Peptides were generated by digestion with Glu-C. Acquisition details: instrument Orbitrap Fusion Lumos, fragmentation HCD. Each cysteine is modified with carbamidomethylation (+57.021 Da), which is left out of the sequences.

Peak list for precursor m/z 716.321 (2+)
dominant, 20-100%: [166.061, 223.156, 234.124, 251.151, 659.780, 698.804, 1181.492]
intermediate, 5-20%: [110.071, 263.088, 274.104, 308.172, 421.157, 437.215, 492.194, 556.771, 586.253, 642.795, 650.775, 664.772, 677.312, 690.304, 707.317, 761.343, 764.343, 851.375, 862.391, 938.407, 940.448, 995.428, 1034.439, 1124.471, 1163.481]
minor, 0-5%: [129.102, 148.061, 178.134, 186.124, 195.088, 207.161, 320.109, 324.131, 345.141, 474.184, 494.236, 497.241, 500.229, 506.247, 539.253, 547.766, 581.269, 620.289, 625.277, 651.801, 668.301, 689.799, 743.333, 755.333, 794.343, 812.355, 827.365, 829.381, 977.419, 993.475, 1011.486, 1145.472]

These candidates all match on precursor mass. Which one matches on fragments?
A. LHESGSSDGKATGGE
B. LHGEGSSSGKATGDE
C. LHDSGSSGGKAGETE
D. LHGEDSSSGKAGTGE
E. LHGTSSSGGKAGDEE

B; LHGEGSSSGKATGDE. Counting the matched b and y ions gives 5 for A, 27 for B, 5 for C, 9 for D and 7 for E.

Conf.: very high
Assignments: immonium H at 110.07; y1 at 148.06; int. GK at 186.12; int. HG at 195.09; a2 at 223.16; b2 at 251.15; y2 at 263.09; int. EGS at 274.10; b3 at 308.17; y3 at 320.11; int. HGE at 324.13; int. ATGD at 345.14; y4 at 421.16; b4 at 437.22; y5-H2O at 474.18; y5 at 492.19; b5 at 494.24; b11-H2O++ at 497.24; b11++ at 506.25; b12-H2O++ at 547.77; b12++ at 556.77; b6 at 581.27; y6 at 620.29; b14++ at 642.80; y14-H2O++ at 650.78; y14++ at 659.78; b7 at 668.30; y7 at 677.31; parent-H2O++ at 707.32; b8 at 755.33; y8 at 764.34; b9-H2O at 794.34; b9 at 812.36; y9 at 851.38; y10 at 938.41; b10 at 940.45; y11-H2O at 977.42; b11-H2O at 993.48; y11 at 995.43; b11 at 1011.49; y12 at 1124.47; y13-H2O at 1163.48; y13 at 1181.49